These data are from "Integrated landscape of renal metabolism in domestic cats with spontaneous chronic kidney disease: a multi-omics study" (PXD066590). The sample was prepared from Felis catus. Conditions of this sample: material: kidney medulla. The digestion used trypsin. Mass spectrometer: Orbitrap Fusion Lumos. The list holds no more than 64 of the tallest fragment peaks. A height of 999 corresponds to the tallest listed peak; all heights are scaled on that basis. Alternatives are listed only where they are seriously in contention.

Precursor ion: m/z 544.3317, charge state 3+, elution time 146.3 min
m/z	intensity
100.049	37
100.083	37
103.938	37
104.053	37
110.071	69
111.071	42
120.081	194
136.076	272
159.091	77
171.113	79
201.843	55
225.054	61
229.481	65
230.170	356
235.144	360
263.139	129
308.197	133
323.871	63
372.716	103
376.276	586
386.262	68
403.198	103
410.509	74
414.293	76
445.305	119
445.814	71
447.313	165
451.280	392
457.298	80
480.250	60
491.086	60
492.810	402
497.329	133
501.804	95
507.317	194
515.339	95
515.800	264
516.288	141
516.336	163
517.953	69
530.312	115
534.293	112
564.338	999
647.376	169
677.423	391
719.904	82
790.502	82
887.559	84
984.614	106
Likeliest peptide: YVISAIPPILGMK(tmt) (confidence 99%)
Mods: a TMT 6/10/11-plex tag on K13
Molecular formula: C75[13C]4H132N15[15N]O18S
Share of listed intensity explained: 58%
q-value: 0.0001
Protein: Amine oxidase (MAOB, A0ABI7VS46)
Protein positions: 261-273
Protein's organism: Felis catus
Precursor neutral mass: 1629.973 Da
Annotated peaks: imm(M) 104.053, imm(Y) 136.076, int LG 171.113, intact tag 230.170, a2 235.144, b2 263.139, int IPP 308.197, y1 376.276, y7++ 492.810, y2 507.317, b5 534.293, y3 564.338, b6 647.376, y4 677.423, y5 790.502, y6 887.559, y7 984.614